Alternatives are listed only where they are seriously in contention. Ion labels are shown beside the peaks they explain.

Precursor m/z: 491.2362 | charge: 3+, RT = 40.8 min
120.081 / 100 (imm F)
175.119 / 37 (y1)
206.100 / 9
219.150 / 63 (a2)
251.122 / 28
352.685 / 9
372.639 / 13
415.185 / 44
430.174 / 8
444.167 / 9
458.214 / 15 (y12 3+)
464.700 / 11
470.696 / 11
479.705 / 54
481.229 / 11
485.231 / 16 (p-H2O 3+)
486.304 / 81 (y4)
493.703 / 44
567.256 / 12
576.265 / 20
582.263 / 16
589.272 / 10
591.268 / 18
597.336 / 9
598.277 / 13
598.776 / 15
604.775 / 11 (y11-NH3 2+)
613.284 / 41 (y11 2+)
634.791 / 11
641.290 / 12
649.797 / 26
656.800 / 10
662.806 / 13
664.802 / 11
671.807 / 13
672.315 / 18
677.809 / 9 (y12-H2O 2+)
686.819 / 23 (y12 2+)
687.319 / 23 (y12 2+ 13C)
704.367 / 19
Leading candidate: VFSMSPGLEPLTR and a calcium ion in place of two protons (+37.947 Da), position not fixed by the fragments
Estimated confidence: speculative, 30%
Other possibilities: none found

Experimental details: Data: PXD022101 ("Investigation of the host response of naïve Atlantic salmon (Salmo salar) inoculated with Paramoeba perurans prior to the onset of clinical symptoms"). The biological source of the sample is Salmo salar. Experimental condition: material: blood serum. The peptides result from digestion with trypsin. Run on Q Exactive, fragmented with HCD.